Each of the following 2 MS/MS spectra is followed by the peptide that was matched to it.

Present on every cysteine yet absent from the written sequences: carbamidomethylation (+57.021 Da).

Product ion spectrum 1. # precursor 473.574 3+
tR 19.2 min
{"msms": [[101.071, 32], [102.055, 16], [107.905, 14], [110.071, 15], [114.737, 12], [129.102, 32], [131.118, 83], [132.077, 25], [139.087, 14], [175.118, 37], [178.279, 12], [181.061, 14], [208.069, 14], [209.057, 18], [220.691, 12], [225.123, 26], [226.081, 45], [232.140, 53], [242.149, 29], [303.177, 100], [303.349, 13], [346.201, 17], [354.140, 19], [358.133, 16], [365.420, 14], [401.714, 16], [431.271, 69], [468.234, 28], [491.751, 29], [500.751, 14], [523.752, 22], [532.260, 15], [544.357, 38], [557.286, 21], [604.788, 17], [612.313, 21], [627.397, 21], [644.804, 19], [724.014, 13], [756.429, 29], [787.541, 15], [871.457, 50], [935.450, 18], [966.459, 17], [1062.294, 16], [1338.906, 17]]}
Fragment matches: {"immonium Q": 101.071, "immonium E": 102.055, "y1": 175.118, "b2-17": 225.123, "y2": 232.140, "b2": 242.149, "y3": 303.177, "y6^2": 346.201, "internal NQD": 358.133, "y7-18^2": 401.714, "y4": 431.271, "y8^2": 468.234, "y9-17^2": 523.752, "y9^2": 532.260, "y5": 544.357, "y11-17^2": 644.804, "y7-64": 756.429, "y8-64": 871.457, "y8": 935.450}
Top hit: IQNQDEM(ox)IKAGR (fairly high, 85%) / IQNQDEM(ox)LKAGR (very low, 15%)
The I/L forms fit the peaks equally well.
Formula: C57H99N19O21S
Intensity explained: 53%

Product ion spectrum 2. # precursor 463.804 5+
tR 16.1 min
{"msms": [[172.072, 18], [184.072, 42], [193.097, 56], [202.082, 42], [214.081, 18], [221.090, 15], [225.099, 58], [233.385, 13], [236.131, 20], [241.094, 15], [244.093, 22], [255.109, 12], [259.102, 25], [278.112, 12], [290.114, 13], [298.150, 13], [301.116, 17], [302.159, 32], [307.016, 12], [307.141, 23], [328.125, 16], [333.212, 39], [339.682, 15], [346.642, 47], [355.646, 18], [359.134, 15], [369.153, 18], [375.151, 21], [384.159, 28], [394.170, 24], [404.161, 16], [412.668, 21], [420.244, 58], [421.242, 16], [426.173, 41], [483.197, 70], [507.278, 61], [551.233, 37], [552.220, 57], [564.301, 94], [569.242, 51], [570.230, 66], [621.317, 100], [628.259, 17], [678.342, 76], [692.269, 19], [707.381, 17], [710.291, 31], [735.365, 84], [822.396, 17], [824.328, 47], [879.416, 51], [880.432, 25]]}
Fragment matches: {"internal GGG": 172.072, "internal SGG-18": 184.072, "internal GY-28": 193.097, "internal SGG": 202.082, "internal GY": 221.090, "b2": 225.099, "internal SGGG": 259.102, "internal GGY": 278.112, "y7-18^2": 302.159, "y3": 333.212, "b4": 369.153, "y4": 420.244, "b5": 426.173, "b6": 483.197, "y5": 507.278, "b13^2": 551.233, "b7-18": 552.220, "y6": 564.301, "b7": 570.230, "y7": 621.317, "b16-17^2": 628.259, "y8": 678.342, "y9": 735.365, "y10": 822.396, "y11": 879.416}
Top hit: HSSGGGSRGGSSSGGGYGSGGGGSSSVK at M+1 (fairly high, 90%)
Formula: C88H140N34O40
Intensity explained: 66%
Organism: Homo sapiens

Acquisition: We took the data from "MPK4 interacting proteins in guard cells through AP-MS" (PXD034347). The sample was taken from Arabidopsis thaliana. Sample details: treatment: bait: anti-FLAG immunoprecipitation; extract: anti-FLAG immunoprecipitate. Peptides were produced with trypsin as the protease. Instrument used: Q Exactive. Fragmentation used: HCD.